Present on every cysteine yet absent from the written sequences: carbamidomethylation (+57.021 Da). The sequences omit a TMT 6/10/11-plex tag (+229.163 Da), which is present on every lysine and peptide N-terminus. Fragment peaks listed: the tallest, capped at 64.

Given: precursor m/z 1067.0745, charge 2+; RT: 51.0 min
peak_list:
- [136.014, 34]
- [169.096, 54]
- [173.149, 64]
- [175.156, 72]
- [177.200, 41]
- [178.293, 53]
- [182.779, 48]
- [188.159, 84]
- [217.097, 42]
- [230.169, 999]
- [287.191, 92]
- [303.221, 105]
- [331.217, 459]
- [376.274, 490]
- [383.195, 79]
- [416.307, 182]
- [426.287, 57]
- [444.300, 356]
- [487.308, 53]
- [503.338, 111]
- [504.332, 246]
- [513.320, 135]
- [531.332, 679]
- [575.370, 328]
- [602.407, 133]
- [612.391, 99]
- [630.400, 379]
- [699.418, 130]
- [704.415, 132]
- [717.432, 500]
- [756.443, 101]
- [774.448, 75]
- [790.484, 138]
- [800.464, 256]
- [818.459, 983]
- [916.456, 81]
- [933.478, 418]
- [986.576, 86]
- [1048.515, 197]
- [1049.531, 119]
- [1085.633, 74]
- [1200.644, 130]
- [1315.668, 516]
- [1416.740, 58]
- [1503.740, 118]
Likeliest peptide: TLSVSTPAVDN(deam)NEAQK (0.75); alternatively TLSVSTPAVDNN(deam)EAQK (0.20)
Localization is not certain.
Taxon: Mus musculus; Measured neutral mass: 2132.134 Da
Fragment annotation under the best match:
* 169.096 = internal PA
* 230.169 = cleaved tag
* 303.221 = a1
* 331.217 = b1
* 376.274 = y1
* 416.307 = a2
* 426.287 = b2-H2O
* 444.300 = b2
* 487.308 = y2-NH3
* 503.338 = a3
* 504.332 = y2
* 513.320 = b3-H2O
* 531.332 = b3
* 575.370 = y3
* 602.407 = a4
* 612.391 = b4-H2O
* 630.400 = b4
* 699.418 = b5-H2O
* 704.415 = y4
* 717.432 = b5
* 800.464 = b6-H2O
* 818.459 = y5
* 916.456 = y6-NH3
* 933.478 = y6
* 986.576 = b8
* 1048.515 = y7
* 1085.633 = b9
* 1315.668 = y10
* 1503.740 = y12

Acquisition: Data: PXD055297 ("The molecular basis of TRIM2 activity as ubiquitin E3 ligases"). The study covers Homo sapiens and Mus musculus. The sample: method: TMT isobaric labelling, high pH reversed-phase fractionation, nanoLC-MS/MS DDA; fraction: fraction 10. Digestion was done with trypsin. Fragmented using HCD.